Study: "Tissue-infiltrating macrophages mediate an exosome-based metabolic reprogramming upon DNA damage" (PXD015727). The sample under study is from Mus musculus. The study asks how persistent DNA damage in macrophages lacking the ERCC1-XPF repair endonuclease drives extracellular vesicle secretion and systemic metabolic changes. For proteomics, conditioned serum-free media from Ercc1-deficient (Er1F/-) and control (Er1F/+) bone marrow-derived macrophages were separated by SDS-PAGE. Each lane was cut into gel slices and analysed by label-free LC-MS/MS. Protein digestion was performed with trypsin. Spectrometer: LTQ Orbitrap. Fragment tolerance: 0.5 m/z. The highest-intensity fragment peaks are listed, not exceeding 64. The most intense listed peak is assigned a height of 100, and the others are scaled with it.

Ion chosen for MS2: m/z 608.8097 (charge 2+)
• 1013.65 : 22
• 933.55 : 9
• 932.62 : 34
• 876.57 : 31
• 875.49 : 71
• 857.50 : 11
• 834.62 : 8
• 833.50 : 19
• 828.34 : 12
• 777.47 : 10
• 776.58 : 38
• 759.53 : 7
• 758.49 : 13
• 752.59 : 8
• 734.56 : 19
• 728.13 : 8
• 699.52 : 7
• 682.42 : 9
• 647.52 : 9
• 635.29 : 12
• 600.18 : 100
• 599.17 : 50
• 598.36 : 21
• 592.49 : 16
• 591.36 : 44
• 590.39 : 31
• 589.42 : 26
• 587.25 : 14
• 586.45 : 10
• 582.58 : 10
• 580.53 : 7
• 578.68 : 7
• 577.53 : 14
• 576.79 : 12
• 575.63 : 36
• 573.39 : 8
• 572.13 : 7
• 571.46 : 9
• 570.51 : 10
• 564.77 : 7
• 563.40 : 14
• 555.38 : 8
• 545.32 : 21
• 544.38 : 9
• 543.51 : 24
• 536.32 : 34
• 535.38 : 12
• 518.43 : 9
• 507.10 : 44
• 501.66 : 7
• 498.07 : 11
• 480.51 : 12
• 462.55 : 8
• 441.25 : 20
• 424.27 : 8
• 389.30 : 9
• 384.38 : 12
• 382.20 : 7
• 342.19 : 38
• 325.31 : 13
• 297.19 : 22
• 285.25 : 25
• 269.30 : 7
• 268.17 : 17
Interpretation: FH(cam)VEEEGKGK
Reliability: likely
Competing matches: (cam)-FHVEEEGKGK [unlikely]
The fragments leave the site open.
Peak annotations (first sequence): [(389.30, "y4"), (518.43, "y5"), (647.52, "y6"), (776.58, "y7"), (875.49, "y8"), (535.38, "y9²⁺"), (342.19, "b2"), (441.25, "b3"), (699.52, "b5"), (828.34, "b6"), (1013.65, "b8"), (424.27, "b3-NH3"), (600.18, "p-H2O²⁺"), (777.47, "y7 M+1"), (876.57, "y8 M+1")]